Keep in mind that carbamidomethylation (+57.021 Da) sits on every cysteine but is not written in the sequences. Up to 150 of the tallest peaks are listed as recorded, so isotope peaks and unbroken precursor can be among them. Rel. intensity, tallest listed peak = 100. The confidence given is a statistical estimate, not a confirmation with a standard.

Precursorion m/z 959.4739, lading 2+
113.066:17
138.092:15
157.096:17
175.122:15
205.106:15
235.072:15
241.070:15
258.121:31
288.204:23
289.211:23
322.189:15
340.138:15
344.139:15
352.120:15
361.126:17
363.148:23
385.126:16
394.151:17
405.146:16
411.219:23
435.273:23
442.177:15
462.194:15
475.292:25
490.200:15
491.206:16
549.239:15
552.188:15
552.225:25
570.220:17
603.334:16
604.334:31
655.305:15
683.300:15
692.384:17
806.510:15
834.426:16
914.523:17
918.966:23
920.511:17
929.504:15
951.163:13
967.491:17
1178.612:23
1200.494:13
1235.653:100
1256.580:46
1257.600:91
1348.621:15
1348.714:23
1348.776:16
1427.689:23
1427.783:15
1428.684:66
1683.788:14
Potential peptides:
- M[+15.9949]SSTFIGNSTAIQELFR (confident, 99%)
Mods: oxidation on M1
Elemental formula: C83H132N22O28S
Error: +1.6 ppm
Neutral mass: 1916.933 Da
Ions assigned:
1235.65,y(11)
435.27,y(3)
1178.61,y(10)
1348.71,y(12)
570.22,b(5)
692.38,y(5)
405.15,b(4)-H2O
175.12,y(1)
235.07,b(2)
322.19,y(2)
683.30,b(6)

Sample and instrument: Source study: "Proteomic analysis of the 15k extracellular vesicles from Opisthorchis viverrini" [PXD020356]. The sample was prepared from Opisthorchis viverrini. Conditions of this sample: material: extracellular vesicles pelleting at 15,000 g (microvesicles); extract: EV cargo (luminal) proteins. The peptides come from proteins digested with trypsin. Note that the instrument was TripleTOF 6600.